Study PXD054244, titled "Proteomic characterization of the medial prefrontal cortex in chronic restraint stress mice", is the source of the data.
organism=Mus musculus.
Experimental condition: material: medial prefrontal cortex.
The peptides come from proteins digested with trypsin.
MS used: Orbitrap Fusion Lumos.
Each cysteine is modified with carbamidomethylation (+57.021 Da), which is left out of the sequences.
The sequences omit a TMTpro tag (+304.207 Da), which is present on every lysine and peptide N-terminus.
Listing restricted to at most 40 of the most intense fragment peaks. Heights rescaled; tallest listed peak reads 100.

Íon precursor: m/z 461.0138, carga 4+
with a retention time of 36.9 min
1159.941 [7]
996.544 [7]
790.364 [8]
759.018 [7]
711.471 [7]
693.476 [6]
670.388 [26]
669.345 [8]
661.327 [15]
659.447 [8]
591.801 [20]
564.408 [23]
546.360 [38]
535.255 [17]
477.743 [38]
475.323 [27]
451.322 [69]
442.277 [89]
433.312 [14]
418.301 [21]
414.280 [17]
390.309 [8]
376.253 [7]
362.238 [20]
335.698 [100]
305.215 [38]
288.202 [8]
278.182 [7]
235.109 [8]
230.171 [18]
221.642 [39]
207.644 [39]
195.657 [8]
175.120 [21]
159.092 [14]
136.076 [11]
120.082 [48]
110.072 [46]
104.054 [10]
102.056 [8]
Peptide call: LGALLDERDEHLR
Match probability: 0.99
Cleavages seen: 9 of 12
Source protein: Golgin subfamily A member 4 (Golga4, Q91VW5)
Organism: Mus musculus
Neutral mass: 1840.026 Da
Stretches of unproven order: E7-R8, D9-H11
Marked peaks: 102.056 = imm E; 110.072 = imm H; 175.120 = y1; 288.202 = y2; 305.215 = cleaved tag; 390.309 = a1; 418.301 = b1; 475.323 = b2; 477.743 = y7^2; 535.255 = y8^2; 546.360 = b3; 591.801 = y9^2; 659.447 = b4; 669.345 = y5